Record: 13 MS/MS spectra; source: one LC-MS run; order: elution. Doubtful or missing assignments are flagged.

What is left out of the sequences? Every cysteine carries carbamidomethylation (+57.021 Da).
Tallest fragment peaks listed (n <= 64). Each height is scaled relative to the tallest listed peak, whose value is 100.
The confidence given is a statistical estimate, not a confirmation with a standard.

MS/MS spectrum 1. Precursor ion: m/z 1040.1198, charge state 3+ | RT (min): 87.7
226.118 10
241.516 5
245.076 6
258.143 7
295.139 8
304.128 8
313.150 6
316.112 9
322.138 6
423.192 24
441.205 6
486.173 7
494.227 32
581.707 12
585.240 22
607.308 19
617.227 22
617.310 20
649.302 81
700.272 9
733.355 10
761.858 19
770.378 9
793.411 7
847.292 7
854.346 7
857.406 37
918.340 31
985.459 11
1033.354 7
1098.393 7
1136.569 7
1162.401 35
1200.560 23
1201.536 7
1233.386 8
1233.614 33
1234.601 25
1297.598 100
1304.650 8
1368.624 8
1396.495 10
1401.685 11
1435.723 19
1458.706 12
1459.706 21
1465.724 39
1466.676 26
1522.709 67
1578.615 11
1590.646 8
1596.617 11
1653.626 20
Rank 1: NSM(diox)HVDMADEAYSIGPAPSQQSYLAM(ox)EK (prob. 0.45); NSMHVDM(diox)ADEAYSIGPAPSQQSYLAM(ox)EK (prob. 0.40); something unlisted (prob. 0.15)
The fragments leave the site open.
Marked peaks under the best match: 226.12 is GPA internal, 245.08 is DE internal, 258.14 is y2-H2O, 295.14 is PSQ-H2O internal, 304.13 is AYS-H2O internal, 313.15 is PSQ internal, 316.11 is ADE internal, 322.14 is AYS internal, 423.19 is y3, 441.21 is PSQQ internal, 494.23 is y4, 581.71 is b10 2+, 607.31 is y5, 617.23 is b11 2+, 649.30 is y11 2+, 733.36 is y13 2+, 761.86 is y14 2+, 770.38 is y6, 847.29 is b7, 857.41 is y7, 918.34 is b8, 985.46 is y8, 1033.35 is b9, 1162.40 is b10, 1200.56 is y10, 1297.60 is y11, 1368.62 is y12, 1396.50 is b12, 1401.69 is y13-CH4SO, 1458.71 is y14-CH4SO, 1459.71 is y14-CH4SO isotope, 1465.72 is y13, 1522.71 is y14, 1578.62 is b14-H2O, 1596.62 is b14, 1653.63 is b15

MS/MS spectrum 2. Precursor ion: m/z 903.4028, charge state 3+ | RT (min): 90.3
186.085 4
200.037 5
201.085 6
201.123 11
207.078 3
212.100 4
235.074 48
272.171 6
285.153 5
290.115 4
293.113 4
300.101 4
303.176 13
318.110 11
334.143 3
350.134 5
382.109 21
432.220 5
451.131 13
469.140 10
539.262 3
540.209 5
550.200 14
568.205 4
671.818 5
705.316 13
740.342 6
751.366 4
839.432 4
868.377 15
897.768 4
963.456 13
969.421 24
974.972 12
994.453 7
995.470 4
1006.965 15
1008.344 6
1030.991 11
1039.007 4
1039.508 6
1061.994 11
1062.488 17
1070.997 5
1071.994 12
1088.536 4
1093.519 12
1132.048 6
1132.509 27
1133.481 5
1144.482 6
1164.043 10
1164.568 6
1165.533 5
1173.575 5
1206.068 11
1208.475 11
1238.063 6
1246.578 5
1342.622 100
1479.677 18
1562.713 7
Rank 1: SMM(diox)SVQSSLVM(ox)HPIYTYGSEEQR (prob. 0.60); SM(diox)MSVQSSLVM(ox)HPIYTYGSEEQR (prob. 0.25)
The fragments leave the site open.
Marked peaks under the best match: 201.12 is SL internal, 303.18 is y2, 350.13 is M(diox)SV internal, 382.11 is b3, 432.22 is y3, 451.13 is b4-H2O, 469.14 is b4, 540.21 is a5, 550.20 is b5-H2O, 568.21 is b5, 671.82 is y11 2+, 705.32 is y6, 740.34 is y12 2+, 868.38 is y7, 963.46 is y16 2+, 969.42 is y8, 974.97 is y17-CH4SO 2+, 1006.97 is y17 2+, 1061.99 is y18-H2O 2+, 1062.49 is y18-NH3 2+, 1071.00 is y18 2+, 1132.05 is y20-CH4SO 2+, 1164.04 is y20 2+, 1342.62 is y11, 1479.68 is y12, 1562.71 is y13-CH4SO

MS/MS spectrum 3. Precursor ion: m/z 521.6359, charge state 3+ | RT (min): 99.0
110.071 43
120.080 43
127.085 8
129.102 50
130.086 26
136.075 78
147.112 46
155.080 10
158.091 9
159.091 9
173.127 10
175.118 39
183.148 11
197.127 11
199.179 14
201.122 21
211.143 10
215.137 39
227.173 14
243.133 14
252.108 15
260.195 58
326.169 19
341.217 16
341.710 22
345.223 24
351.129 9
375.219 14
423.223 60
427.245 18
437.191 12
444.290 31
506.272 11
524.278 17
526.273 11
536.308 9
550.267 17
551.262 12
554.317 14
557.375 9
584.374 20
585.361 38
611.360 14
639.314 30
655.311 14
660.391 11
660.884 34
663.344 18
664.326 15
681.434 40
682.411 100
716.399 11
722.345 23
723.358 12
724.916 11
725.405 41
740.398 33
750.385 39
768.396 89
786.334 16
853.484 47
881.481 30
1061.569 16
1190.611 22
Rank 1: IEGRPGASLPPLN(deam)LK (prob. 0.99)
Marked peaks: 129.10 is y1-H2O, 130.09 is y1-NH3, 147.11 is y1, 215.14 is a2, 243.13 is b2, 260.20 is y2, 326.17 is PLN(deam) internal, 341.71 is y6 2+, 375.22 is y3, 423.22 is PPLN(deam) internal, 536.31 is PPLN(deam)L internal, 554.32 is y11 2+, 585.36 is y5, 660.88 is y13 2+, 682.41 is y6, 716.40 is y14-H2O 2+, 725.41 is y14 2+, 740.40 is a8, 750.39 is b8-H2O, 768.40 is b8, 853.48 is a9, 881.48 is b9

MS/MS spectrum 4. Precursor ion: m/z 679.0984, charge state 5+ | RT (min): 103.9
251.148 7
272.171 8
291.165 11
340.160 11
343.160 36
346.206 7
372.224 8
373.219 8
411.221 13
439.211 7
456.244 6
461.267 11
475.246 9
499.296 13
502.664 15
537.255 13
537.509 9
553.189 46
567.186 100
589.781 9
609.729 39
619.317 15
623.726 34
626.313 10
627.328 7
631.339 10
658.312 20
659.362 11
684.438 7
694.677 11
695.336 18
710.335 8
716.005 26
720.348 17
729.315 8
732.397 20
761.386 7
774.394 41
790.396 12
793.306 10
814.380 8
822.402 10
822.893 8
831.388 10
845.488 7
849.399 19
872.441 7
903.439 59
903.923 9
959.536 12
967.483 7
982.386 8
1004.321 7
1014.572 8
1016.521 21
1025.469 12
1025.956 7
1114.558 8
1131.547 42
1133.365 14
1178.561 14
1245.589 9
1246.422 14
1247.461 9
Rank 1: SGNSDVYENEIPGGQYTNLHFQAHSM(ox)GLGSK + a calcium ion in place of two protons (+37.947 Da) (site open) (prob. 0.40); something unlisted (prob. 0.60)
Marked peaks: 291.17 is y3, 340.16 is PGGQ internal, 439.21 is y12 3+, 461.27 is y5, 589.78 is y11 2+, 626.31 is y12-CH4SO 2+, 631.34 is y7-CH4SO, 658.31 is y12 2+, 695.34 is y7, 716.01 is y20 3+, 790.40 is y15-CH4SO 2+, 814.38 is y8-H2O, 822.40 is y15 2+, 903.44 is y9, 903.92 is y16 2+, 1004.32 is b9, 1114.56 is y11-CH4SO, 1133.37 is b10, 1178.56 is y11

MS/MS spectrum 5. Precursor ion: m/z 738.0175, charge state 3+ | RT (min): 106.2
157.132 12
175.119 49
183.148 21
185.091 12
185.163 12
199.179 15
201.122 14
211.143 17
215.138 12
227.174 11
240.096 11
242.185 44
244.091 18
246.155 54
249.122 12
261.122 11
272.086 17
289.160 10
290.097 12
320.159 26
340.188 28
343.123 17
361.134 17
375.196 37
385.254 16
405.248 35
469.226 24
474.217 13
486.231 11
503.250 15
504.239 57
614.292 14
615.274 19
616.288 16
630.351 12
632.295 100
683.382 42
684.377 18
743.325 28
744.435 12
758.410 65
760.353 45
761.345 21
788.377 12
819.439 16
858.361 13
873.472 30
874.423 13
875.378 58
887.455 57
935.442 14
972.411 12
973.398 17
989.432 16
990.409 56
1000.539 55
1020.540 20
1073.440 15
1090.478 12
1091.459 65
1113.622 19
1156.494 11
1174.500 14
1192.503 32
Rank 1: LKYPLEEFTTDN(deam)QQEEAR (prob. 0.85); LKYPLEEFTTDNQ(deam)QEEAR (prob. 0.15)
The fragments leave the site open.
Marked peaks under the best match: 175.12 is y1, 183.15 is PL-CO internal, 211.14 is PL internal, 242.19 is b2, 244.09 is N(deam)Q internal, 246.16 is y2, 249.12 is FT internal, 261.12 is YP internal, 340.19 is PLE internal, 375.20 is y3, 405.25 is b3, 469.23 is PLEE internal, 486.23 is y4-H2O, 503.25 is YPLE internal, 504.24 is y4, 614.29 is y5-H2O, 615.27 is y5-NH3, 632.30 is y5, 743.33 is y6-NH3, 744.44 is b6, 760.35 is y6, 858.36 is y7-NH3, 873.47 is b7, 875.38 is y7, 972.41 is y8-H2O, 990.41 is y8, 1020.54 is b8, 1073.44 is y9-H2O, 1091.46 is y9, 1174.50 is y10-H2O, 1192.50 is y10

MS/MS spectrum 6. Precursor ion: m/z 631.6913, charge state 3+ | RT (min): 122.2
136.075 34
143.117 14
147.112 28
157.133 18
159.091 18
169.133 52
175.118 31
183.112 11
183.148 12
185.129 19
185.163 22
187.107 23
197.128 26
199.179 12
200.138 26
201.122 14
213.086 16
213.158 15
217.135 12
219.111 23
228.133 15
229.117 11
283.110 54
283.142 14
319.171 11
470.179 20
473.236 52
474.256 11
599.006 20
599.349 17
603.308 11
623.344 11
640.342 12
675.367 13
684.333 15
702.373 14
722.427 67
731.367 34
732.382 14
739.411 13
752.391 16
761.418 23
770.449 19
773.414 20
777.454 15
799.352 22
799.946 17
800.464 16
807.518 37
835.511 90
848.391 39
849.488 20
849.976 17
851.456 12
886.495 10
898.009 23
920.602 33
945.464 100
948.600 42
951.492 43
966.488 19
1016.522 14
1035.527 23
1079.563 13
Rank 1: INRPALGILPPENFVDK (prob. 0.65); something unlisted (prob. 0.35)
Marked peaks: 147.11 is y1, 200.14 is a2, 228.13 is b2, 473.24 is y8 2+, 684.33 is PPENFV internal, 722.43 is b7, 807.52 is a8, 835.51 is b8, 920.60 is a9, 945.46 is y8, 948.60 is b9

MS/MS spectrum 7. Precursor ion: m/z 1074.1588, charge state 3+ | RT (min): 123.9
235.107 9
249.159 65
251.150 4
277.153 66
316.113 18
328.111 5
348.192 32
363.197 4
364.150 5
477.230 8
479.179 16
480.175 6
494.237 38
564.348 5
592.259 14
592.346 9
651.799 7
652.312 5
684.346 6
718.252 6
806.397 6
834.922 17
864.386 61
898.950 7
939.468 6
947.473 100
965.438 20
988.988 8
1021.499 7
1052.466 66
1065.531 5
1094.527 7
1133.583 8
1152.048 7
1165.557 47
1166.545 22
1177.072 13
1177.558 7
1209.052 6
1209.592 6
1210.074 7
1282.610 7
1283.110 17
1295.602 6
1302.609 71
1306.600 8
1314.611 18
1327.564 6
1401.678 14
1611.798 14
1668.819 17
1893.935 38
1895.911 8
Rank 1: IYAEDPDNNFM(ox)PGAGPLVHLSTPSADMSTR via the M+1 peak (prob. 0.45); IYAEDPDNN(deam)FM(ox)PGAGPLVHLSTPSADMSTR (prob. 0.35); IYAEDPDN(deam)NFM(ox)PGAGPLVHLSTPSADMSTR (prob. 0.10)
Marked peaks under the best match: 235.11 is YA internal, 249.16 is a2, 251.15 is HL internal, 277.15 is b2, 316.11 is AED internal, 328.11 is DPD internal, 348.19 is b3, 363.20 is y3, 364.15 is YAE internal, 477.23 is b4, 479.18 is YAED internal, 494.24 is y4, 592.26 is b5, 651.80 is y12 2+, 806.40 is y15 2+, 834.92 is y16 2+, 864.39 is y8, 898.95 is y18 2+, 947.47 is y19 2+, 965.44 is y9, 1052.47 is y10, 1094.53 is y21 2+, 1165.56 is y11, 1282.61 is y25-CH4SO 2+, 1283.11 is y25-CH4SO 2+ isotope, 1302.61 is y12, 1314.61 is y25 2+, 1401.68 is y13, 1611.80 is y15, 1668.82 is y16, 1893.94 is y19

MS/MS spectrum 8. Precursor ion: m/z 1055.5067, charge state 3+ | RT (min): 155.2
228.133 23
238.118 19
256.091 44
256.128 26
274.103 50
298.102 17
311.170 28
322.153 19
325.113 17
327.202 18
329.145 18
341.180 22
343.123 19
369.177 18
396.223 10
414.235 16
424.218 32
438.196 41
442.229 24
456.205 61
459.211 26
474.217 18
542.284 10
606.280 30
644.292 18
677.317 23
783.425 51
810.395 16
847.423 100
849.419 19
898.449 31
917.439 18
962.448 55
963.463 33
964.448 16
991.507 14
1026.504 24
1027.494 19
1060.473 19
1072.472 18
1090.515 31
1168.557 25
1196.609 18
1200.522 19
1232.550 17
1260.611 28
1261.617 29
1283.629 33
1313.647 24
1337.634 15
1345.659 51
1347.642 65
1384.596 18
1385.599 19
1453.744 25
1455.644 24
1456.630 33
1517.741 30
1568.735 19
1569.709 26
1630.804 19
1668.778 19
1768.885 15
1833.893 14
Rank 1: EGSLSPASVSSDTLSDLGISGLQDGLAFHM(ox)R via the M+1 peak (prob. 0.90)
Marked peaks: 238.12 is SPA-H2O internal, 256.09 is b3-H2O, 256.13 is SPA internal, 274.10 is b3, 322.15 is y2, 369.18 is b4-H2O, 424.22 is y7 2+, 442.23 is PASVS internal, 456.21 is b5-H2O, 459.21 is y3, 474.22 is b5, 542.28 is y4-CH4SO, 606.28 is y4, 677.32 is y5, 783.43 is y7-CH4SO, 810.40 is b9-H2O, 847.42 is y7, 898.45 is y8-CH4SO, 962.45 is y8, 1026.50 is y9-CH4SO, 1090.52 is y9, 1168.56 is y22 2+, 1196.61 is y11-CH4SO, 1200.52 is b13-H2O, 1260.61 is y11, 1261.62 is y24 2+, 1313.65 is y26-CH4SO 2+, 1345.66 is y26 2+, 1347.64 is y12, 1453.74 is y14-CH4SO, 1517.74 is y14, 1768.89 is y17-CH4SO

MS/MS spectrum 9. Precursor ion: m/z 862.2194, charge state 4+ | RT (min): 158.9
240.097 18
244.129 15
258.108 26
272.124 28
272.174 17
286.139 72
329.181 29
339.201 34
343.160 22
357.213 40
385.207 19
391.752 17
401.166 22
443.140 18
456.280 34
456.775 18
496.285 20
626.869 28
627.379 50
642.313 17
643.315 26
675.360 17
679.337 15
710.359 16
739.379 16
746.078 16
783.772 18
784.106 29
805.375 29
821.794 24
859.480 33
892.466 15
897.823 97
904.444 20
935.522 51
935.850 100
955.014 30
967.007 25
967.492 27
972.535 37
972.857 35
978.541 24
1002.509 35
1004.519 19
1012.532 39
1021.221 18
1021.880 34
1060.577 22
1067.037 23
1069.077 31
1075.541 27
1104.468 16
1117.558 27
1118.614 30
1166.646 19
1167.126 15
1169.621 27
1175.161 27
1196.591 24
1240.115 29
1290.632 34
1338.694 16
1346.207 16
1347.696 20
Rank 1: IDGVEQLNNILVIGMTNRPDLIDEALLRPGR via the M+1 peak (prob. 0.45); IDGVEQLN(deam)NILVIGMTNRPDLIDEALLRPGR (prob. 0.20); IDGVEQLNN(deam)ILVIGMTNRPDLIDEALLRPGR (prob. 0.20); something unlisted (prob. 0.15)
Marked peaks under the best match: 272.12 is DGV internal, 286.14 is b3, 357.21 is a4, 385.21 is b4, 391.75 is y7 2+, 401.17 is DGVE internal, 626.87 is y11 2+, 642.31 is b6, 643.32 is b6 isotope, 675.36 is y18 3+, 746.08 is y20 3+, 783.77 is y21 3+, 784.11 is y21 3+ isotope, 859.48 is y23 3+, 1012.53 is y18 2+, 1069.08 is y19 2+, 1118.61 is y20 2+, 1166.65 is y21-NH3 2+, 1175.16 is y21 2+

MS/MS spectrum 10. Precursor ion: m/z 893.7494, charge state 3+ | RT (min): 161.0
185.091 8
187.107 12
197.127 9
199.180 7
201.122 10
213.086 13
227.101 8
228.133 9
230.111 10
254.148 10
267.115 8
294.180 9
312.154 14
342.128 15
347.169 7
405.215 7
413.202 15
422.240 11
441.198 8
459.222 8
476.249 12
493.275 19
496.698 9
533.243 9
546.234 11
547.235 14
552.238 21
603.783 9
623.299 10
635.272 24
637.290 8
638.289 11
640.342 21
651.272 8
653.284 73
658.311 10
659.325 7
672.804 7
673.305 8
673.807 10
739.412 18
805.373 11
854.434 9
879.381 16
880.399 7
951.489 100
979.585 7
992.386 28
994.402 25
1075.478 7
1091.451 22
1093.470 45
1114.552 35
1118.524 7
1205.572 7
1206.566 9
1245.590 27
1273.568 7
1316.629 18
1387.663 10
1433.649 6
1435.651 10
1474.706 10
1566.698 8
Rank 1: not identified

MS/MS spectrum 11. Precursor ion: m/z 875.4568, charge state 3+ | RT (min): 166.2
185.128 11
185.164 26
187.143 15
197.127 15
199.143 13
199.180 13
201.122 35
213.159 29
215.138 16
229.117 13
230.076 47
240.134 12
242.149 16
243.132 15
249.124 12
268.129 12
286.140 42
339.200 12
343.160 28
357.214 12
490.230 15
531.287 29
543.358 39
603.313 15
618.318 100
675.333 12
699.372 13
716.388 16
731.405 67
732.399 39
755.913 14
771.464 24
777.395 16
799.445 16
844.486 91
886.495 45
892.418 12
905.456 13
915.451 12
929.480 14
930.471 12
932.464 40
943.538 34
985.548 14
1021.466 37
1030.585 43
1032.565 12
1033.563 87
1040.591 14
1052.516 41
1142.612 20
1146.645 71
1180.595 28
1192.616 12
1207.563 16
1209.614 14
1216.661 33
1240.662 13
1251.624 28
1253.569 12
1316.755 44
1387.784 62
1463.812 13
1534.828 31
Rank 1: VVASLTEGTAVSEYWSVILSEVQR via the M+1 peak (prob. 0.90)
Marked peaks: 199.14 is b2, 339.20 is b4-H2O, 357.21 is b4, 531.29 is y4, 618.32 is y5, 731.41 is y6, 844.49 is y7, 929.48 is b10, 1030.59 is y9, 1216.66 is y10

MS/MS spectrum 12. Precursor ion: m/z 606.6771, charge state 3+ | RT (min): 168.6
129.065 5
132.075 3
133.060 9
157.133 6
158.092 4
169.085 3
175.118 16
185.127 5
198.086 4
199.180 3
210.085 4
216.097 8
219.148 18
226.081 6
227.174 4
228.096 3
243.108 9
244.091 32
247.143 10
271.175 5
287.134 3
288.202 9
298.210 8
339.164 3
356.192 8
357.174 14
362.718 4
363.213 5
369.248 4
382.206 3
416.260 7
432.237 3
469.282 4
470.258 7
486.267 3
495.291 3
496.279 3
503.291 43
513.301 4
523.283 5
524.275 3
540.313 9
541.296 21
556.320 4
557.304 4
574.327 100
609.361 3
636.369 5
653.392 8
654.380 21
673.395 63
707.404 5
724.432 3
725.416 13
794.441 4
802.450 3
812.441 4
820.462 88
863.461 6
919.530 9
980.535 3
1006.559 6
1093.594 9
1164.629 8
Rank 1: N(deam)QLLAIASSVFVASQLR (prob. 0.90); NQ(deam)LLAIASSVFVASQLR (prob. 0.05)
The fragments leave the site open.
Marked peaks under the best match: 157.13 is LA-CO internal, 158.09 is y1-NH3, 175.12 is y1, 185.13 is LA internal, 199.18 is LL-CO internal, 216.10 is a2, 219.15 is VF-CO internal, 226.08 is b2-H2O, 227.17 is LL internal, 244.09 is b2, 247.14 is VF internal, 271.18 is y2-NH3, 287.13 is ASQ internal, 288.20 is y2, 298.21 is LLA internal, 339.16 is b3-H2O, 357.17 is b3, 369.25 is LAIA internal, 416.26 is y3, 470.26 is b4, 486.27 is y4-NH3, 503.29 is y4, 513.30 is a5, 523.28 is b5-H2O, 541.30 is b5, 556.32 is y5-H2O, 557.30 is y5-NH3, 574.33 is y5, 636.37 is b6-H2O, 654.38 is b6, 673.40 is y6, 707.40 is b7-H2O, 725.42 is b7, 794.44 is b8-H2O, 802.45 is y7-H2O, 812.44 is b8, 820.46 is y7, 919.53 is y8, 980.54 is b10-H2O, 1006.56 is y9, 1093.59 is y10, 1164.63 is y11

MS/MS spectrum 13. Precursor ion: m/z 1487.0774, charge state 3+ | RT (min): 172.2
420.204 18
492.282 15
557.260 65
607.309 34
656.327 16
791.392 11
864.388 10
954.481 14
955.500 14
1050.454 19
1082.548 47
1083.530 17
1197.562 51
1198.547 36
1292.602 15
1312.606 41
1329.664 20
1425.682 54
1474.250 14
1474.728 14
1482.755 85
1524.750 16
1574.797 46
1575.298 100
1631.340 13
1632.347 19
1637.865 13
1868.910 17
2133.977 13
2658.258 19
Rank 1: LWESM(ox)STQAFLPSPPLPSDILTYTELVLDDQGQLVHMNR via the M+1 peak (prob. 0.80); LW(ox)ESMSTQAFLPSPPLPSDILTYTELVLDDQGQLVHMNR via the M+1 peak (prob. 0.10)
The fragments leave the site open.
Marked peaks under the best match: 420.20 is y3, 492.28 is PSPPL internal, 557.26 is y4, 607.31 is PPLPSD internal, 656.33 is y5, 954.48 is y8, 1050.45 is b9, 1082.55 is y9, 1197.56 is y10, 1292.60 is b11-H2O, 1312.61 is y11, 1425.68 is y12, 1474.25 is y26-NH3 2+, 1482.76 is y26 2+, 1524.75 is y13, 1574.80 is y28 2+, 1575.30 is y28 2+ isotope, 1631.34 is y29 2+

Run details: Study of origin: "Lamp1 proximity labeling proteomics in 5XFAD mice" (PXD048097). The analysed material came from Mus musculus. Sample conditions: treatment: proximity labeling with Lamp1 bait. The proteins had been digested by trypsin. The peptide ions were fragmented by HCD; the mass spectrometer was Q Exactive.